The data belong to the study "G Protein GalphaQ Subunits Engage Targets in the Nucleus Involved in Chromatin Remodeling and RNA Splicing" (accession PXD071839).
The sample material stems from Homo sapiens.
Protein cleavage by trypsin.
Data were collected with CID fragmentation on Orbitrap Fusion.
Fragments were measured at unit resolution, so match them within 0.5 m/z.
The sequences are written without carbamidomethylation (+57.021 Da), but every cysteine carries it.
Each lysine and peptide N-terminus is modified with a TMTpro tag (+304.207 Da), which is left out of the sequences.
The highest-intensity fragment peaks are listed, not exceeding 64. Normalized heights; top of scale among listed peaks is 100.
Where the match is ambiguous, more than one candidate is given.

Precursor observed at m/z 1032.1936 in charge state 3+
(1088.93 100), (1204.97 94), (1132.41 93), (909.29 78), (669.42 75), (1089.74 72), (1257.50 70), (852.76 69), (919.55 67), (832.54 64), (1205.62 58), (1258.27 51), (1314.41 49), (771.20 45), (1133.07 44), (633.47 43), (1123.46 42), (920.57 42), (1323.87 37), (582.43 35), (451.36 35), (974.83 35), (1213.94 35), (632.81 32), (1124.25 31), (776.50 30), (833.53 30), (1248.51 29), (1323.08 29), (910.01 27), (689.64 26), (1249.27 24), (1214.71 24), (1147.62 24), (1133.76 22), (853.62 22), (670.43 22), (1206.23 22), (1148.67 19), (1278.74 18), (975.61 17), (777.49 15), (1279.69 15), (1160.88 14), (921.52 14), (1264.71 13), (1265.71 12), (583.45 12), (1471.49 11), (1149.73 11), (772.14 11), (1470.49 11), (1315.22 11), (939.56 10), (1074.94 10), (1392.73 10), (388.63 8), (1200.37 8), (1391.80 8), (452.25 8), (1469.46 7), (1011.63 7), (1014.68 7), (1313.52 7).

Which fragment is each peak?
451.36 = y1 | 582.43 = y2 | 669.42 = y3 | 832.54 = y4 | 919.55 = y5 | 1147.62 = y7 | 1278.74 = y8 | 1391.80 = y9 | 776.50 = b4 | 388.63 = b4++ | 939.56 = b5 | 1264.71 = b8 | 632.81 = b8++ | 689.64 = b9++ | 771.20 = b10++ | 852.76 = b11++ | 909.29 = b12++ | 974.83 = b13++ | 1088.93 = b15++ | 1132.41 = b16++ | 1213.94 = b17++ | 1257.50 = b18++ | 1323.08 = b19++ | 1014.68 = y6-H2O | 1313.52 = b19-H2O++ | 633.47 = a3 | 452.25 = y1 isotope | 583.45 = y2 isotope | 670.43 = y3 isotope | 777.49 = b4 isotope | 833.53 = y4 isotope | 920.57 = y5 isotope | 1148.67 = y7 isotope | 1265.71 = b8 isotope | 1279.69 = y8 isotope

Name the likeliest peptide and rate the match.
RAEDYPIDLYYLMDLSYSMK
Estimated probability: 99%
Alternative assignments: none close

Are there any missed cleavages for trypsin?
missed=1; after R1.

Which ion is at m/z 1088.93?
mz=1088.93; ion=b15++; description=the first 15 residues (RAEDYPIDLYYLMDL), charge 2+

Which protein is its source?
Integrin beta-1 (ITGB1, P05556), residues 137 to 156.